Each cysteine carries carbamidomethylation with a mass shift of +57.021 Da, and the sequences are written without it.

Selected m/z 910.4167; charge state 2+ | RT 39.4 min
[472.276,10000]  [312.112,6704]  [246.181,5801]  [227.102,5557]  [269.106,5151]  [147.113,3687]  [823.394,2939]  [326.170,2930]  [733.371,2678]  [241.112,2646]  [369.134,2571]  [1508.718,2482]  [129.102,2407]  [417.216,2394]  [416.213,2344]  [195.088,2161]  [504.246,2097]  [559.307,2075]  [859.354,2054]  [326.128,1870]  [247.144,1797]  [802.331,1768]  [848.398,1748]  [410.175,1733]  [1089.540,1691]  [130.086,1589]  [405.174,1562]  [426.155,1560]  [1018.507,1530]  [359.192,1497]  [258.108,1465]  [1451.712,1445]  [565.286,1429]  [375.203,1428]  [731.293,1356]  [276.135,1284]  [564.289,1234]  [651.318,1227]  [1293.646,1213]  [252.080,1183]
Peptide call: (+43.01)-MHGGTGFAGIDSSSPEVK [99%]
Error: -1.0 ppm; Backbone bonds with an ion: 13 of 17; Protein: Poly(rC)-binding protein 1 (PCBP1, Q15365); Protein's organism: Homo sapiens; Order not fixed by the main ion series: T5-F7, P15-E16
Interpreted peaks:
[472.276,10000] [y4]  [312.112,6704] [b2]  [246.181,5801] [y2]  [227.102,5557] [PE internal]  [269.106,5151] [?]  [147.113,3687] [y1]  [823.394,2939] [y17++]  [326.170,2930] [PEV internal]  [733.371,2678] [y7]  [241.112,2646] [?]  [369.134,2571] [b3]  [1508.718,2482] [y16]  [129.102,2407] [y1-H2O]  [417.216,2394] [?]  [416.213,2344] [?]  [195.088,2161] [HG internal]  [504.246,2097] [?]  [559.307,2075] [y5]  [859.354,2054] [b9]  [326.128,1870] [?]  [247.144,1797] [?]  [802.331,1768] [b8]  [848.398,1748] [y8]  [410.175,1733] [?]  [1089.540,1691] [y11]  [130.086,1589] [y1-NH3]  [405.174,1562] [?]  [426.155,1560] [b4]  [1018.507,1530] [y10]  [359.192,1497] [?]  [258.108,1465] [?]  [1451.712,1445] [y15]  [565.286,1429] [?]  [375.203,1428] [?]  [731.293,1356] [b7]  [276.135,1284] [GFA internal]  [564.289,1234] [?]  [651.318,1227] [?]  [1293.646,1213] [?]  [252.080,1183] [?]

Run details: The analysed material came from Homo sapiens. Recorded for this sample: clinical group: histologically normal; time: adult; material: monocytes; extract: basic reversed-phase peptide fractionation; method: basic reversed-phase fractionation, LTQ Orbitrap Elite; fraction: 03. The data were collected using HCD fragmentation.